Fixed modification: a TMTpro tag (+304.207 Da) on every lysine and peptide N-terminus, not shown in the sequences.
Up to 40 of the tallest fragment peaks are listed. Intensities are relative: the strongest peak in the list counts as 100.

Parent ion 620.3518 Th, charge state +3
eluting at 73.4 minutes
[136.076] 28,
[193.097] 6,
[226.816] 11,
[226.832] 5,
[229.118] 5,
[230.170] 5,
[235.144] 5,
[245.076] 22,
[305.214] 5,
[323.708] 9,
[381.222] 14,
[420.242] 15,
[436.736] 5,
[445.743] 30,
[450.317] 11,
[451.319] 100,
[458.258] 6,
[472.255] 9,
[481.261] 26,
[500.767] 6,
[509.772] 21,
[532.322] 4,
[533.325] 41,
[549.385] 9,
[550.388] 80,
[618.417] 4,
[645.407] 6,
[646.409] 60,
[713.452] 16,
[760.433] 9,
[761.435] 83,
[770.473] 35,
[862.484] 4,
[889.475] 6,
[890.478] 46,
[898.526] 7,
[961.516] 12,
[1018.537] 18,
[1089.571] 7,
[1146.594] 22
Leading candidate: DLLDEAGAGYVK (prob. 0.99)
Error: +0.1 ppm | Explained intensity: 75% | Species: Bdellovibrio bacteriovorus
Labelled peaks:
immonium Y 136.076
int LD 229.118
int DE 245.076
whole tag 305.214
b1 420.242
y1 451.319
b2 533.325
y2 550.388
a3 618.417
b3 646.409
y3 713.452
b4 761.435
y4 770.473
a5 862.484
b5 890.478
y6 898.526
b6 961.516
b7 1018.537
b8 1089.571
b9 1146.594

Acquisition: Organism: Bdellovibrio bacteriovorus HD100. Sample conditions: strain: HD100 and K-12 MG1655; material: cell pellet; genotype: wild type; medium: Ca/HEPES buffer. Proteins were subjected to digestion with trypsin. The data come from Orbitrap Fusion Lumos.